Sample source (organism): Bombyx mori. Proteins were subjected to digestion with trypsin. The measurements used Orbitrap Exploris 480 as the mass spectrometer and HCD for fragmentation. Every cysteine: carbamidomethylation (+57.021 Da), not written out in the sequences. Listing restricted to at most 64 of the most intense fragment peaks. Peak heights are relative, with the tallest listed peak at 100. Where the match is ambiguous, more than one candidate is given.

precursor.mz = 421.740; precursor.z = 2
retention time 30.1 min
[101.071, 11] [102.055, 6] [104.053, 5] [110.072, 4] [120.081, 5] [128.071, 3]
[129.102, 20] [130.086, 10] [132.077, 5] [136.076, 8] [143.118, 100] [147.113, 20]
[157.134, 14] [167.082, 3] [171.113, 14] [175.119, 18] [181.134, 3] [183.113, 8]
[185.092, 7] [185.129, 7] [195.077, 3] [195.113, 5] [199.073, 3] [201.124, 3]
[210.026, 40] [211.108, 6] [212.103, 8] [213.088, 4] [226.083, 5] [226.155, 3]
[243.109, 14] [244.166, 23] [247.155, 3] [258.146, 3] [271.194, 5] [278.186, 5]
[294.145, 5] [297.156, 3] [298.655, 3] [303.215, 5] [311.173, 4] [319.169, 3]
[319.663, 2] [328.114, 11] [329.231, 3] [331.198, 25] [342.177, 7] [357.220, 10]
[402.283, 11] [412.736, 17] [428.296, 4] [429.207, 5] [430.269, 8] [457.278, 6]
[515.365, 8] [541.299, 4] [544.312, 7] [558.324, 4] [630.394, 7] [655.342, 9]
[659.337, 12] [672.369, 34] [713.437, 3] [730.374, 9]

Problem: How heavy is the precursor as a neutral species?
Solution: Computed: 841.465 Da. Method: (m/z − 1.00728) × 2.

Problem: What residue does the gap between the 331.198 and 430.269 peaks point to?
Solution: Gap of 99.071 observed, consistent with residue mass 99.068 for valine (V).

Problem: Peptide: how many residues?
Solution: A total of 8 residues.

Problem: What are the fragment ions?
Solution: 101.071 [Q immonium], 129.102 [y1-H2O], 130.086 [y1-NH3], 143.118 [a2], 147.113 [y1], 167.082 [int SP-H2O], 171.113 [b2], 185.092 [int SP], 226.155 [y2-H2O], 243.109 [int NQ], 244.166 [y2], 331.198 [y3], 342.177 [int NQV], 412.736 [precursor-H2O^2], 429.207 [int NQVS], 430.269 [y4], 541.299 [y5-NH3], 558.324 [y5], 655.342 [y6-NH3], 672.369 [y6]

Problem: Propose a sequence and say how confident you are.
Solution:
1) GINQVSPK [0.99]

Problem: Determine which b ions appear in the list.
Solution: b2.